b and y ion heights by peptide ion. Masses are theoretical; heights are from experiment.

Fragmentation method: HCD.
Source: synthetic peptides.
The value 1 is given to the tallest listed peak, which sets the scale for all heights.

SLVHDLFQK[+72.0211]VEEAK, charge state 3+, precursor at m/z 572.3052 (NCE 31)
[
147.113  0.49 "y(1)"
201.123  0.23 "b(2)"
218.150  0.73 "y(2)"
276.642  0.05 "b(5)²⁺"
288.155  0.01 "y(5)²⁺"
300.192  0.11 "b(3)"
333.184  0.01 "b(6)²⁺"
347.193  0.14 "y(3)"
388.213  0.17 "y(6)²⁺"
437.251  0.14 "b(4)"
452.243  0.02 "y(7)²⁺"
470.748  0.01 "b(8)²⁺"
476.235  0.58 "y(4)"
552.278  0.57 "b(5)"
570.806  0.20 "b(9)²⁺"
575.304  1.00 "y(5)"
665.362  0.81 "b(6)"
708.362  0.03 "y(11)²⁺"
775.420  0.80 "y(6)"
812.430  0.36 "b(7)"
903.478  0.16 "y(7)"
940.489  0.24 "b(8)"
1050.547  0.02 "y(8)"
1140.605  0.15 "b(9)"
1163.631  0.06 "y(9)"
1278.658  0.02 "y(10)"
]

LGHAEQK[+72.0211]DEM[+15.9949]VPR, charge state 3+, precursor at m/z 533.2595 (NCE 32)
[
136.589  0.01 "y(2)²⁺"
171.113  0.04 "b(2)"
175.119  0.28 "y(1)"
186.124  0.02 "y(3)²⁺"
254.629  0.03 "b(5)²⁺"
259.641  0.02 "y(4)²⁺"
272.172  1.00 "y(2)"
308.172  0.24 "b(3)"
318.659  0.01 "b(6)²⁺"
324.163  0.02 "y(5)²⁺"
371.240  0.35 "y(3)"
379.209  0.27 "b(4)"
381.676  0.01 "y(6)²⁺"
418.717  0.10 "b(7)²⁺"
476.230  0.16 "b(8)²⁺"
481.734  0.05 "y(7)²⁺"
508.251  0.27 "b(5)"
518.276  0.37 "y(4)"
540.751  0.06 "b(9)²⁺"
545.763  0.01 "y(8)²⁺"
610.285  0.01 "y(9)²⁺"
614.269  0.03 "b(10)²⁺"
636.310  0.44 "b(6)"
647.318  0.42 "y(5)"
742.844  0.03 "y(12)²⁺"
762.345  0.55 "y(6)"
836.426  0.13 "b(7)"
951.453  0.12 "b(8)"
962.461  0.06 "y(7)"
1080.496  0.03 "b(9)"
1090.520  0.01 "y(8)"
1219.562  0.01 "y(9)"
1227.531  0.03 "b(10)"
1290.599  0.01 "y(10)"
1326.599  0.01 "b(11)"
]

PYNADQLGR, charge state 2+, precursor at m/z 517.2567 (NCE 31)
[
175.119  0.30 "y(1)"
232.140  0.08 "y(2)"
261.123  0.27 "b(2)"
345.224  0.07 "y(3)"
375.166  0.17 "b(3)"
446.203  0.04 "b(4)"
468.730  0.02 "y(8)²⁺"
473.283  0.29 "y(4)"
561.230  0.04 "b(5)"
588.310  0.18 "y(5)"
659.347  0.34 "y(6)"
689.289  0.01 "b(6)"
773.390  1.00 "y(7)"
936.453  0.61 "y(8)"
]

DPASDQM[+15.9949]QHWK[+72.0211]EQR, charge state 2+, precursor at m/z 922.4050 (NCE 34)
[
175.119  0.48 "y(1)"
213.087  0.27 "b(2)"
284.124  0.39 "b(3)"
303.178  0.64 "y(2)"
371.156  0.36 "b(4)"
432.220  0.45 "y(3)"
486.183  0.10 "b(5)"
614.242  0.18 "b(6)"
632.336  0.68 "y(4)"
679.817  0.09 "y(9)²⁺"
780.847  0.22 "y(11)²⁺"
816.365  0.10 "y(12)²⁺"
818.416  1.00 "y(5)"
864.892  0.41 "y(13)²⁺"
955.474  0.65 "y(6)"
1083.533  0.43 "y(7)"
1230.568  0.10 "y(8)"
1560.686  0.09 "y(11)"
]